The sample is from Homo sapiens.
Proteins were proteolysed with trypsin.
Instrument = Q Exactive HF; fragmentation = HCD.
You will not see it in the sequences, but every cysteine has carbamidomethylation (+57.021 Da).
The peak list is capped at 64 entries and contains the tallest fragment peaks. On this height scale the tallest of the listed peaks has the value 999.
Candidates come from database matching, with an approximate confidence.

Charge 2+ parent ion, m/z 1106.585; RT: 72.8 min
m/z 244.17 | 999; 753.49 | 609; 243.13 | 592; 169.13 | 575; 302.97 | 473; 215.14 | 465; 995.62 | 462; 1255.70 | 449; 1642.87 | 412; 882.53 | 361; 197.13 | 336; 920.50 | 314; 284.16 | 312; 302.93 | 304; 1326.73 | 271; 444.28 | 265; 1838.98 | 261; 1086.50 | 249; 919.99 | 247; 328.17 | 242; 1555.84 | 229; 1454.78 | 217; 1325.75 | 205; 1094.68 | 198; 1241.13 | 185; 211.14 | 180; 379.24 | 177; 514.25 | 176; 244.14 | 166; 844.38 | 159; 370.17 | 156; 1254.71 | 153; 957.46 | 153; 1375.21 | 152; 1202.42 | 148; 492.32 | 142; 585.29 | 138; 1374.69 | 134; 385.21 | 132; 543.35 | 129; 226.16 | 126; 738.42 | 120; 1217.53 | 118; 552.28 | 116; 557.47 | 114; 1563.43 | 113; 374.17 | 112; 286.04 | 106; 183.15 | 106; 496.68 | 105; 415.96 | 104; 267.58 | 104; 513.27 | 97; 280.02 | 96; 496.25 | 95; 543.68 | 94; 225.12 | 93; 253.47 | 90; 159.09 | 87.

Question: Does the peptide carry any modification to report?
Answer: Yes, the peptide carries deamidation on Q8.

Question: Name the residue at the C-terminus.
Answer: K = lysine.

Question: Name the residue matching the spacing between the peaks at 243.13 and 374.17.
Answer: The observed gap, 131.04, agrees with the residue mass of methionine (M), 131.04.

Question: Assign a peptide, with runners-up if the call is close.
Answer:
#1 EIMPVSTQ[+0.9840]ACVIEPIVSIPK - 95%

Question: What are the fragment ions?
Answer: [(169.13, "internal PV-CO"), (183.15, "internal PI-CO"), (197.13, "internal PV"), (211.14, "internal PI"), (215.14, "a2"), (225.12, "b2-H2O"), (226.16, "y2-H2O"), (243.13, "b2"), (244.17, "y2"), (284.16, "internal PVS"), (328.17, "internal MPV"), (374.17, "b3"), (385.21, "internal PVST"), (444.28, "y4"), (543.35, "y5"), (552.28, "b5-H2O"), (585.29, "internal PVSTQ[+0.9840]A"), (753.49, "y7"), (882.53, "y8"), (919.99, "y17++"), (920.50, "y17++ iso1"), (995.62, "y9"), (1094.68, "y10"), (1217.53, "b11"), (1254.71, "y11"), (1325.75, "y12"), (1454.78, "y13"), (1555.84, "y14"), (1642.87, "y15"), (1838.98, "y17")]